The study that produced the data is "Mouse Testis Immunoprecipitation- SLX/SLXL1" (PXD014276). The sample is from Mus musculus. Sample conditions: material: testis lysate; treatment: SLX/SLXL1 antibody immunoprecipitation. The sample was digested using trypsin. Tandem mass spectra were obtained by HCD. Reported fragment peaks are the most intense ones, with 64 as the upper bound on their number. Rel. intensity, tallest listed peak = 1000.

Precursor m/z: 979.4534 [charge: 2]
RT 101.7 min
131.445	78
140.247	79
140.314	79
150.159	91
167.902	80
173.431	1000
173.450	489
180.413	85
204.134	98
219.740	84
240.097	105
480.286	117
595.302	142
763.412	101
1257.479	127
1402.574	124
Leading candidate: ISQQVFDGNNMEDIYGK (prob. 90%)
PTMs: none | Formula: C84H128N22O30S | Monoisotopic mass: 1956.8887 Da | Mass error: +1.8 ppm | Share of listed intensity explained: 17% | Bonds covered: 4 of 16 | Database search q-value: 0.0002 | Source protein: Mannose-6-phosphate isomerase (Mpi, Q924M7) | Residues whose order the peaks leave open: I1-V5, F6-E12, I14-Y15, G16-K17
Peak identities: 204.13 [y2] | 480.29 [y4] | 595.30 [y5] | 1402.57 [y12]